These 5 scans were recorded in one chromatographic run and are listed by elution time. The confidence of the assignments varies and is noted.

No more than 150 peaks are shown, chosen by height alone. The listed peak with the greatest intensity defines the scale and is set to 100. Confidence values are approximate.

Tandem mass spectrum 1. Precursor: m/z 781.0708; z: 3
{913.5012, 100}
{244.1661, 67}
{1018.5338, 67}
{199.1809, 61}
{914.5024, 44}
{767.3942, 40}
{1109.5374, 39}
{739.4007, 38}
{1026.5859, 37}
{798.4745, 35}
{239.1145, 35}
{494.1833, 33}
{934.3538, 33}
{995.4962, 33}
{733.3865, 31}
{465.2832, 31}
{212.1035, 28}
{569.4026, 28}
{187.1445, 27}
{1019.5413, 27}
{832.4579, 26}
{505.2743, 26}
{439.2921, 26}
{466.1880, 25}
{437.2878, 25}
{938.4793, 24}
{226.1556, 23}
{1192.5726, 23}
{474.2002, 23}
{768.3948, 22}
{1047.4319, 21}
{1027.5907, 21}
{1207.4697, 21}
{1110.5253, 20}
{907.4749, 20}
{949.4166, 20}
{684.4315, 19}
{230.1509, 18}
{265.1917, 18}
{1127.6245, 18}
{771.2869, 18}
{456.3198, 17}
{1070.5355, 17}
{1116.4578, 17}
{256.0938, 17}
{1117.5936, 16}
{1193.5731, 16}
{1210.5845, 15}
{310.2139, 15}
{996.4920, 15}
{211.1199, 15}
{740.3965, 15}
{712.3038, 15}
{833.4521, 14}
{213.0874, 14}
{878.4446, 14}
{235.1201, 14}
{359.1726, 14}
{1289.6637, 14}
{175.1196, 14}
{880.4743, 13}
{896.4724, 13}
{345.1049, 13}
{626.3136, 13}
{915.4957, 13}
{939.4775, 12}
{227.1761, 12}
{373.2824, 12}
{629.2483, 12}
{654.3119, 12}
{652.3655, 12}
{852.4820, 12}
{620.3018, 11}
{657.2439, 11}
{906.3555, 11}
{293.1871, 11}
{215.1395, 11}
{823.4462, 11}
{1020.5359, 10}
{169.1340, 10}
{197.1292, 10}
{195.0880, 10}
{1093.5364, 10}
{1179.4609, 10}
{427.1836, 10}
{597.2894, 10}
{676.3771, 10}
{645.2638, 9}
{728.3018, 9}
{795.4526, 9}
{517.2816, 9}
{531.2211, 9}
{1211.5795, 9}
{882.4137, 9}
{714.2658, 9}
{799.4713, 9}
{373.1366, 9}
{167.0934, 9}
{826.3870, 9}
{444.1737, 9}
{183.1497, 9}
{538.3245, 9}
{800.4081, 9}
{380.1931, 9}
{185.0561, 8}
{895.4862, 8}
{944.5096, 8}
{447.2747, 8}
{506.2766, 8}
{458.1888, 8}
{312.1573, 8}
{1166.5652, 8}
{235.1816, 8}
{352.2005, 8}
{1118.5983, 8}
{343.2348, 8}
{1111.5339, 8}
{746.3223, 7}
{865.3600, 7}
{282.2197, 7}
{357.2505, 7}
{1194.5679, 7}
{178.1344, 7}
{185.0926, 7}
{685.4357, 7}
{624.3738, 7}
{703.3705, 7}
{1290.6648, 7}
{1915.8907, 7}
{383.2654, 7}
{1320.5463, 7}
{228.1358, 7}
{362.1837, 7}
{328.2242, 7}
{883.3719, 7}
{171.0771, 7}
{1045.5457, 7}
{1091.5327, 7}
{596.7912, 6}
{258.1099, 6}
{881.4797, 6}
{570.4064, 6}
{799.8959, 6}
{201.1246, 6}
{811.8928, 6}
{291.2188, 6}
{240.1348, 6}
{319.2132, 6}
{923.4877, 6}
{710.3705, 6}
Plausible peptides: unknown

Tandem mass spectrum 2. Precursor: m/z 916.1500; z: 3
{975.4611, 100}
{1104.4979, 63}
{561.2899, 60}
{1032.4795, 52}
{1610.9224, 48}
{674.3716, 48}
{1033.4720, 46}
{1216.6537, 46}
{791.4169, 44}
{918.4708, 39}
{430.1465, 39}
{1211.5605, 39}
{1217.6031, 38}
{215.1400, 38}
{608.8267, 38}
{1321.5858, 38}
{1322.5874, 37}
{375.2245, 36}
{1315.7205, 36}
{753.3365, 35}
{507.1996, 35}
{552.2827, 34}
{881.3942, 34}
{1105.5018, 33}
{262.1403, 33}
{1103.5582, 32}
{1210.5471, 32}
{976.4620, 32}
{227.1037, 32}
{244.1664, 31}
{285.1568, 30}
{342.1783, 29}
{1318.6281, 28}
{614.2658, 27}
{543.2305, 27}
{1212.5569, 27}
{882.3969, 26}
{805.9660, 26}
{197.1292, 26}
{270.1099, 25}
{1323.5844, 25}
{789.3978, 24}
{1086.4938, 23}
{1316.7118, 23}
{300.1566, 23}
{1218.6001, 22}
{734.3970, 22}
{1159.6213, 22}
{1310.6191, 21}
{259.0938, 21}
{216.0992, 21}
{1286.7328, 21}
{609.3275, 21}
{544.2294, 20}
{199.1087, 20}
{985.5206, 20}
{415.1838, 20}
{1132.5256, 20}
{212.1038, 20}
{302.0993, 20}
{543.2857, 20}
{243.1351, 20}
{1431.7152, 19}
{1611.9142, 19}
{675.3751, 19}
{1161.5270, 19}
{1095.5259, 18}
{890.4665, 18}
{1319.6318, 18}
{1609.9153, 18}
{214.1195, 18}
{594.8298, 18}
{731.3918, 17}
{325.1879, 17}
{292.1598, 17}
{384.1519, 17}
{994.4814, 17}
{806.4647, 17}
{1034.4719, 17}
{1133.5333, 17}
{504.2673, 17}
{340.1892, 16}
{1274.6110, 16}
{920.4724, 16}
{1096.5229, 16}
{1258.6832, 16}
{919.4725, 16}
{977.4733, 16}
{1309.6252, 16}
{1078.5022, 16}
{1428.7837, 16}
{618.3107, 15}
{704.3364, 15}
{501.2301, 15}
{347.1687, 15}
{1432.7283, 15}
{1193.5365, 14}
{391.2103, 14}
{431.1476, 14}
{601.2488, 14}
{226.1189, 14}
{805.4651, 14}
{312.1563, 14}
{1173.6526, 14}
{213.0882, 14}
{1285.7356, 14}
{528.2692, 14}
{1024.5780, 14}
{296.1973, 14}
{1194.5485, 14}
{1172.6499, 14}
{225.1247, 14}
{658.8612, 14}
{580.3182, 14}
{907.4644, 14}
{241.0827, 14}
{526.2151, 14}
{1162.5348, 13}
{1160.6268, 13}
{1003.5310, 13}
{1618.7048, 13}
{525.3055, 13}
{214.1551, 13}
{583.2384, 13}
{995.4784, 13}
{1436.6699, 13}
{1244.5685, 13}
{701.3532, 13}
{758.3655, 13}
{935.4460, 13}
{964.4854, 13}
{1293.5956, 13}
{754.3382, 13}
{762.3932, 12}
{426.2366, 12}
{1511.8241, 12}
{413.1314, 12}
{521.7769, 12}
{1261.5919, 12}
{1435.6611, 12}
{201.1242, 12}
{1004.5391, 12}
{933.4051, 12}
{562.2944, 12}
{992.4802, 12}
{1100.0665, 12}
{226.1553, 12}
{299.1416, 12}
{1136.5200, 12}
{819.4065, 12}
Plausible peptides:
1. GVQIQAH[+57.0215]PSQLVLTLEGEDLGELDK (40%)
2. [+57.0215]-GVQIQAHPSQLVLTLEGEDLGELDK (15%)
3. none of these (45%)
Same sequence; the site is what is uncertain.
Peak labels, taking the likeliest candidate: y2 (262.1403), y3 (375.2245), y4 (504.2673), y5 (561.2899), y6 (674.3716), y7 (789.3978), y9 (975.4611), y10 (1104.4979), y11 (1217.6031), y12 (1318.6281), y13 (1431.7152), b3 (285.1568), b7 (791.4169), b10 (1103.5582), b10^2+ (552.2827), b11 (1216.6537), b11^2+ (608.8267), b12 (1315.7205), b13 (1428.7837), y5-H2O (543.2857), y10-H2O (1086.4938), b6-NH3 (580.3182), b14-H2O (1511.8241), int(LEG) (300.1566), int(GED) (302.0993), int(GEDL) (415.1838), int(PSQL) (426.2366), int(PSQLV) (525.3055), y5 isotope (562.2944), b11^2+ isotope (609.3275), y6 isotope (675.3751), y9 isotope (976.4620), y9 2nd isotope (977.4733), y10 isotope (1105.5018), y11 isotope (1218.6001), y12 isotope (1319.6318), y13 isotope (1432.7283)

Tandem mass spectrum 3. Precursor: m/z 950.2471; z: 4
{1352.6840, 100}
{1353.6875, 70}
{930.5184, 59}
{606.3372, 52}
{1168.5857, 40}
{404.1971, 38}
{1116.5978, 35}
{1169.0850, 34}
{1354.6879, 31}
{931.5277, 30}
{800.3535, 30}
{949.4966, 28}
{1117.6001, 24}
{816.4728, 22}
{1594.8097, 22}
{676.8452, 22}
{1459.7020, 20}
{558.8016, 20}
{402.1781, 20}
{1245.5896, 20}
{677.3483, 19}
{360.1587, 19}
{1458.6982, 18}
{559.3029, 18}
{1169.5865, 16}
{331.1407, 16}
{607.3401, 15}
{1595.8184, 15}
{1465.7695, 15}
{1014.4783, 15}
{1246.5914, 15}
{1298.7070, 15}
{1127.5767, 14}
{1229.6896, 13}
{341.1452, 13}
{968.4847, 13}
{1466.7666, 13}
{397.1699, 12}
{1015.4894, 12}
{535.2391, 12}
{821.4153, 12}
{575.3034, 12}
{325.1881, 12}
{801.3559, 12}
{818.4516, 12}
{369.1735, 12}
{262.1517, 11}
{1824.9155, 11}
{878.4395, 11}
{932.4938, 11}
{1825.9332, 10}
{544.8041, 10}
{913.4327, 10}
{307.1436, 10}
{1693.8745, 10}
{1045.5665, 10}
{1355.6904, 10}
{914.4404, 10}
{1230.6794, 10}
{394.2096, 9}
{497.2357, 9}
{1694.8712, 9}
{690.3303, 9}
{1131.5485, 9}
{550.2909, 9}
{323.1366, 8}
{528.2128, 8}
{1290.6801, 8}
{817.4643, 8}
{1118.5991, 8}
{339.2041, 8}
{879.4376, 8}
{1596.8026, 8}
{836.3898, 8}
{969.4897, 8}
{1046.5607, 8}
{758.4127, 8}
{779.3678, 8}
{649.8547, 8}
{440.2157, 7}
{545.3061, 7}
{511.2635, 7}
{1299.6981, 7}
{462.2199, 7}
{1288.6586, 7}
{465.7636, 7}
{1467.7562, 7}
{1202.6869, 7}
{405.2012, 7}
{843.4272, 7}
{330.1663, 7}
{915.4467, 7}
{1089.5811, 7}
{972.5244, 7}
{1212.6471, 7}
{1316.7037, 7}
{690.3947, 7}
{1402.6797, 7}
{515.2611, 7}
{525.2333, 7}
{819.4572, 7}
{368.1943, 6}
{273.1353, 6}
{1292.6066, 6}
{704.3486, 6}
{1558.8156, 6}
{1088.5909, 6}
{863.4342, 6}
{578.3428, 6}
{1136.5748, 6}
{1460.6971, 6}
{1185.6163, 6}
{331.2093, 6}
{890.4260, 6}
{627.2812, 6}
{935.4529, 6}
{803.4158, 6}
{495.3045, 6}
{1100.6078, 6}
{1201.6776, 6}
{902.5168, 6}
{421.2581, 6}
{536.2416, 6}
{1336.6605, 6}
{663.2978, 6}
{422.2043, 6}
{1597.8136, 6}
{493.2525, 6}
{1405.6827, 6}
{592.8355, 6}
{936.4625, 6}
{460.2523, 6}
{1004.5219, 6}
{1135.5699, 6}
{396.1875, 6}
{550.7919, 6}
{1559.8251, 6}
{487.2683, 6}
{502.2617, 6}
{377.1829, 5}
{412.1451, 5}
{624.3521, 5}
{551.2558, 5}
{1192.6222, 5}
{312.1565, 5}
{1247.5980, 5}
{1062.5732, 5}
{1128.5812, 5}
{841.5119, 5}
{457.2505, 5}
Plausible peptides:
1. LLGHGQPLNWISLEQN[+0.9840]GIMVELPQLTIHQMPC[+57.0215]K isolated at M+2 (65%)
2. LLGHGQPLNWISLEQNGIMVELPQLTIHQMPC[+57.0215]K isolated at M+3 (20%)
3. none of these (15%)
Deamidation and a 13C precursor both add about 1 Da.
Peak labels, taking the likeliest candidate: y2 (307.1436), y3 (404.1971), y4 (535.2391), y5 (663.2978), y6 (800.3535), y7 (913.4327), y8 (1014.4783), y9 (1127.5767), y11 (1352.6840), y11^2+ (676.8452), y12 (1465.7695), y13 (1594.8097), y14 (1693.8745), y15 (1824.9155), b4 (421.2581), b6 (606.3372), b8 (816.4728), b9 (930.5184), b9^2+ (465.7636), b10 (1116.5978), b10^2+ (558.8016), b11 (1229.6896), b12 (1316.7037), b9-NH3^2+ (457.2505), b10-NH3^2+ (550.2909), b11-NH3 (1212.6471), b12-H2O (1298.7070), b12-H2O^2+ (649.8547), a6 (578.3428), a9 (902.5168), int(SLE-H2O) (312.1565), int(PLN) (325.1881), int(SLE) (330.1663), int(QPL) (339.2041), int(MVE) (360.1587), int(PLNW) (511.2635), int(PLNWI) (624.3521), int(PQLTIH) (690.3947), y3 isotope (405.2012), y4 isotope (536.2416), b10-NH3^2+ isotope (550.7919), b10^2+ isotope (559.3029), b6 isotope (607.3401), y11^2+ isotope (677.3483), y6 isotope (801.3559), y7 isotope (914.4404), y7 2nd isotope (915.4467), b9 isotope (931.5277), y8 isotope (1015.4894), b10 isotope (1117.6001), b10 2nd isotope (1118.5991), y9 isotope (1128.5812), y11 isotope (1353.6875), y11 2nd isotope (1354.6879), y11 3rd isotope (1355.6904), y12 isotope (1466.7666), y13 isotope (1595.8184), y14 isotope (1694.8712), y15 isotope (1825.9332)

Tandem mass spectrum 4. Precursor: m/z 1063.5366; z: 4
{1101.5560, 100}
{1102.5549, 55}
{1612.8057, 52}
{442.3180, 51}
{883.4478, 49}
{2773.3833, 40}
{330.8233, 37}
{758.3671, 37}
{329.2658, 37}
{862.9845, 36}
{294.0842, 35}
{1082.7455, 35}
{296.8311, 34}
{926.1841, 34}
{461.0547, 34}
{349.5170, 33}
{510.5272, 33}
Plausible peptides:
1. LQAVEGGEVVLPAWYTLHGEVSSSQPWEVPFVMWFFK isolated at M+1 (55%)
2. none of these (45%)
Peak labels: y5 (758.3671), y8 (1101.5560), b9 (883.4478), b15 (1612.8057), y8 isotope (1102.5549)

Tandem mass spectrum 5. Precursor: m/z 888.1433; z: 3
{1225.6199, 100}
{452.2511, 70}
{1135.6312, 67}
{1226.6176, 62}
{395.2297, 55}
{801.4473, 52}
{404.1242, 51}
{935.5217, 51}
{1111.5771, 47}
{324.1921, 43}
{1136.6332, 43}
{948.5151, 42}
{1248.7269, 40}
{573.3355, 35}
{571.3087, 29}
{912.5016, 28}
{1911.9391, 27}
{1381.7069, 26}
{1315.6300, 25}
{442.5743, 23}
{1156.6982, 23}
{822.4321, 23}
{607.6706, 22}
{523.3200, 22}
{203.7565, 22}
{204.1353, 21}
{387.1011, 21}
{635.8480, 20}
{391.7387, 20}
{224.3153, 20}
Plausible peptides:
1. IEKELEAVC[+57.0215]QDVLSLLDNYLIK[+57.0215] (25%)
2. IEKELEAVC[+57.0215]QDVLSLLD[+57.0215]NYLIK (15%)
3. none of these (60%)
Same sequence; the site is what is uncertain.
Peak labels, taking the likeliest candidate: y1 (204.1353), y6 (822.4321), y7 (935.5217), y9 (1135.6312), y10 (1248.7269), b8 (912.5016), b11 (1315.6300), int(C[+57.0215]QD) (404.1242), y9 isotope (1136.6332)

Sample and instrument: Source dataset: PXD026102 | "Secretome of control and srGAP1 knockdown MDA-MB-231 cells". The sample was sourced from Homo sapiens. The sample: strain: MDA-MB-231; material: conditioned medium (secretome); health: breast cancer; time: 48 h conditioning. Protease used: trypsin. The measurements were made on Q Exactive HF.